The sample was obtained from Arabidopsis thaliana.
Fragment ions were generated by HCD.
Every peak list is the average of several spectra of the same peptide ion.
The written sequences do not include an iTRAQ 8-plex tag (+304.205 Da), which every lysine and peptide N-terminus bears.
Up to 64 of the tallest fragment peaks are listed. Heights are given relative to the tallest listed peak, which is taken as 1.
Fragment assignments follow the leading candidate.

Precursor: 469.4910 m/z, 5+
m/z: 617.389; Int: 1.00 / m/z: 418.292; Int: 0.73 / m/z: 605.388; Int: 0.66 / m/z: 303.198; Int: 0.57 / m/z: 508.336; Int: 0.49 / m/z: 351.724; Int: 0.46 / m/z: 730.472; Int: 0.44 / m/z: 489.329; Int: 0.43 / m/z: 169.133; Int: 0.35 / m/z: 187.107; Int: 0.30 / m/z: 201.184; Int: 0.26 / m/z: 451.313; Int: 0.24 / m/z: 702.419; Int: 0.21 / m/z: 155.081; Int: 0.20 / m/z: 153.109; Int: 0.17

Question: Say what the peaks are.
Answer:
internal GP 155.08
y3++ 303.20
y4++ 351.72
b1+ 418.29
y1+ 451.31
b2+ 489.33
y2+ 508.34
y3+ 605.39
b3+ 617.39
b4+ 730.47

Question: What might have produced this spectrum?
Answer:
1. IAQIIGPVLDVAFPPGK (99%)